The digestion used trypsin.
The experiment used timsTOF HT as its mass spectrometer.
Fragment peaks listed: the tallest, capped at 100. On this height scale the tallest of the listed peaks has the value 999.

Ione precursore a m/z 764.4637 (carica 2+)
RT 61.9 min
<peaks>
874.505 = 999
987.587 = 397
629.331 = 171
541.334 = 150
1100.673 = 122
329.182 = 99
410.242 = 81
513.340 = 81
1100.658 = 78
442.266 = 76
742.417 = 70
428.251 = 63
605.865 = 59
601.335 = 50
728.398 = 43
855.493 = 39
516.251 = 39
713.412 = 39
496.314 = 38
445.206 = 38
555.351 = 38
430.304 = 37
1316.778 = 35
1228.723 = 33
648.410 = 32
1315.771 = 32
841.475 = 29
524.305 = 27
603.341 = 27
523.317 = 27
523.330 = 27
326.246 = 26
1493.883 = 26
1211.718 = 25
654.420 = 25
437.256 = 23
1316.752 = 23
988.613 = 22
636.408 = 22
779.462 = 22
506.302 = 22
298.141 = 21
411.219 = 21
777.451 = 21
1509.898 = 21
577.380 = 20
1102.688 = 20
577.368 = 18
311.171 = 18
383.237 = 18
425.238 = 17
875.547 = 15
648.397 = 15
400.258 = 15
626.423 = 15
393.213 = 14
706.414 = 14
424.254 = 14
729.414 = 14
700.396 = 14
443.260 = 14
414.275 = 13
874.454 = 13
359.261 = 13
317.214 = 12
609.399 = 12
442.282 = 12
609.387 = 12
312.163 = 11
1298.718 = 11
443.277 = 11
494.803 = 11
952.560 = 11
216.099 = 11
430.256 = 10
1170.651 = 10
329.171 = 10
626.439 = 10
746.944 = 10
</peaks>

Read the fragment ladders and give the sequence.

Taking the precursor at m/z 764.4637 with its charge of 2+, we get a neutral mass of 1526.913 Da.

y series (read from the C-terminus; start 19.018, water plus a proton):
y ion 359.261: +340.243 = an open gap
y ion 430.304: +71.043 = A
y ion 577.368: +147.064 = F
y ion 648.410: +71.042 = A
y ion 777.451: +129.041 = E
y ion 874.505: +97.054 = P
y ion 987.587: +113.082 = L/I
y ion 1100.673: +113.086 = L/I
y ion 1228.723: +128.050 = Q
y ion 1315.771: +87.048 = S
Intact peptide (MH+) less the final y ion: 212.15 = a gap that fits L/I + V (order open)

b ladder, starting at 1.007 for a proton, read from the N-terminus:
b ion 428.251: +427.244 = an open gap
b ion 541.334: +113.083 = L/I
b ion 654.420: +113.086 = L/I

The steps fix {212.15}SQLLPEAFA{340.243}, where a mass stands for residues that they leave open. L stands for leucine or isoleucine, which have the same mass.

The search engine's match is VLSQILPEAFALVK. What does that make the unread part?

212.15 = VL (calculated 212.152)
340.243 = LVK (calculated 340.247)
The whole peptide comes to 1526.907 Da, against 1526.913 measured.

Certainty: 0.99
Fragment matches:
216.099 → int SQ
298.141 → int PEA
311.171 → int LSQ-H2O
329.182 → int LSQ
359.261 → y3
400.258 → a4
410.242 → b4-H2O
411.219 → b4-NH3
428.251 → b4
430.304 → y4
442.266 → int LSQI
445.206 → int PEAF
513.340 → a5
523.330 → b5-H2O
524.305 → b5-NH3
541.334 → b5
577.368 → y5
605.865 → y11-H2O^2
626.423 → a6
629.331 → int PEAFAL
636.408 → b6-H2O
648.410 → y6
654.420 → b6
706.414 → y13-NH3^2
777.451 → y7
874.505 → y8
987.587 → y9
1100.673 → y10
1211.718 → y11-NH3
1228.723 → y11
1315.771 → y12
1316.778 → y12+i